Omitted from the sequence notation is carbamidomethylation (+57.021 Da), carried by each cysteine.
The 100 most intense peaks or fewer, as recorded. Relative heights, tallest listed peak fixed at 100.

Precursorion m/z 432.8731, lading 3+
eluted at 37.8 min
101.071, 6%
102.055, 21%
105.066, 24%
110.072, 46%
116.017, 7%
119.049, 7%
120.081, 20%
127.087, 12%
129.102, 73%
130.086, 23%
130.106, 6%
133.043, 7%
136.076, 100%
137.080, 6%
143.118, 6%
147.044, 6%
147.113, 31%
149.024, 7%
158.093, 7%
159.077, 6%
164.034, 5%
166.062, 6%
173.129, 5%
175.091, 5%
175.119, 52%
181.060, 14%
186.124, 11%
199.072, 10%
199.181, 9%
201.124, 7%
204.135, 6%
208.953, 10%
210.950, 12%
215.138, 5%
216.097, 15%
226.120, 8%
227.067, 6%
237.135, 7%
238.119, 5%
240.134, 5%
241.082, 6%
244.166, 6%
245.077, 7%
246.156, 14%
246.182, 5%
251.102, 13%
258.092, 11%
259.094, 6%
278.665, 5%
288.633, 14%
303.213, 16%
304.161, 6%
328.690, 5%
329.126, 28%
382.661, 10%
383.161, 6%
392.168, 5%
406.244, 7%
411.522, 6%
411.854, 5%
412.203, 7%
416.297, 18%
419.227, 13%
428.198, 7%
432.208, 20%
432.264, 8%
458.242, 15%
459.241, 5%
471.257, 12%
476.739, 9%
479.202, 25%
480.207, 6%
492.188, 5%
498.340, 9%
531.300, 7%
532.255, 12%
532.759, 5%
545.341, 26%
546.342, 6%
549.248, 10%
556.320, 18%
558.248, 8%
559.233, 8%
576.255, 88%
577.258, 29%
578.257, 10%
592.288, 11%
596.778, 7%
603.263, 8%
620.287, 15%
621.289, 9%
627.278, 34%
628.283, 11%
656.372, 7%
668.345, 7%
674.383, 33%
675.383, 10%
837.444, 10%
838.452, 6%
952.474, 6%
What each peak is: y1 +R (175.119); y2 +K (303.213); y3 +I (416.297); y4 +E (545.341); y5 +E (674.383); y6 +Y (837.444); y6++ (419.227); y7 +D (952.474); y7++ (476.739); b2 +SQ (216.097); y1-NH3 (158.093); y5-H2O (656.372); y5-H2O++ (328.690); y8-H2O++ (532.255); y9-NH3++ (596.778); b2-NH3 (199.072); immonium Q (101.071); immonium E (102.055); immonium Y (136.076); immonium Y M+1 (137.080); y8-H2O++ M+1 (532.759); y4 M+1 (546.342); y5 M+1 (675.383); y6 M+1 (838.452)
Ranking:
1. SQEDYEEIKR | 0.99
Modified residues: none
Calculated mass: 1295.5994 Da
Matched intensity: 30%
Protein match: CASP C-terminal domain-containing protein (DPMN_008566, A0A9D4MVI3)
Measured neutral mass: 1295.597 Da
Order not shown by the fragments: S1-Q2

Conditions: The sample analysed here came from Dreissena rostriformis bugensis. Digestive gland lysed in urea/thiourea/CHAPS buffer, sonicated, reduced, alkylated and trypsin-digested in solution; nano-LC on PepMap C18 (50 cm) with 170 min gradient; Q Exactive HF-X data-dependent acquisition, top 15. Sample details: material: digestive gland. Digestion protease: trypsin. Acquisition instrument: Q Exactive HF-X.